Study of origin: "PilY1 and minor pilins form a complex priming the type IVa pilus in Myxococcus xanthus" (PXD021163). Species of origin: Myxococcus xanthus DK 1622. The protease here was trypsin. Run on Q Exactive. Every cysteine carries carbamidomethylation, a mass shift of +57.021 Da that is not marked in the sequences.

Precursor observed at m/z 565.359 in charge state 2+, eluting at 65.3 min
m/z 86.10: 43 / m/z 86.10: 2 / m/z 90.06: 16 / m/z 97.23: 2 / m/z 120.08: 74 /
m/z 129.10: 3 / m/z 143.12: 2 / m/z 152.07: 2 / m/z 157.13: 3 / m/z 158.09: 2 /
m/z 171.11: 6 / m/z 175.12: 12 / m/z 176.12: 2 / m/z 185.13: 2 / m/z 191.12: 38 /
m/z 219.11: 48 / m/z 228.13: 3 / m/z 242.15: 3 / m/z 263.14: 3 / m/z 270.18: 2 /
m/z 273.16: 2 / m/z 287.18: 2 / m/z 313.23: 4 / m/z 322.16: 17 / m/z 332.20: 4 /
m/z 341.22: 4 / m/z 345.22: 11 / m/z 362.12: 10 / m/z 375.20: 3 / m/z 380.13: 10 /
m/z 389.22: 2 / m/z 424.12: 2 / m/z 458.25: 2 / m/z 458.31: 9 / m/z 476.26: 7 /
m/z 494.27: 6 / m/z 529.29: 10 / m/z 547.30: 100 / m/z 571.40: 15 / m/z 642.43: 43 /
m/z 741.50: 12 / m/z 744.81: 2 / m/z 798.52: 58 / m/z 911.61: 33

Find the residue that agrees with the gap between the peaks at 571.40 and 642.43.
They sit 71.03 apart, and that matches alanine (A) (residue mass 71.04).

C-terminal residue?
Arginine, R.

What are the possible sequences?
FALGVALLGLR
Assignment confidence: 99%

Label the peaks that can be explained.
m/z 86.10: imm(L/I)
m/z 120.08: imm(F)
m/z 143.12: internal-LG-CO
m/z 157.13: internal-AL-CO
m/z 158.09: y1-NH3
m/z 171.11: internal-LG
m/z 175.12: y1
m/z 176.12: y1 isotope
m/z 185.13: internal-AL
m/z 191.12: a2
m/z 219.11: b2
m/z 228.13: internal-GVA
m/z 242.15: internal-ALG
m/z 270.18: internal-LGV
m/z 332.20: b3
m/z 341.22: internal-ALGV
m/z 345.22: y3
m/z 389.22: b4
m/z 458.31: y4
m/z 571.40: y5
m/z 642.43: y6
m/z 741.50: y7
m/z 798.52: y8
m/z 911.61: y9

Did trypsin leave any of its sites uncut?
Zero.

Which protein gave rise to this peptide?
Efflux transporter, outer membrane efflux protein (MXAN_3905, Q1D5I8), residues 447 to 457.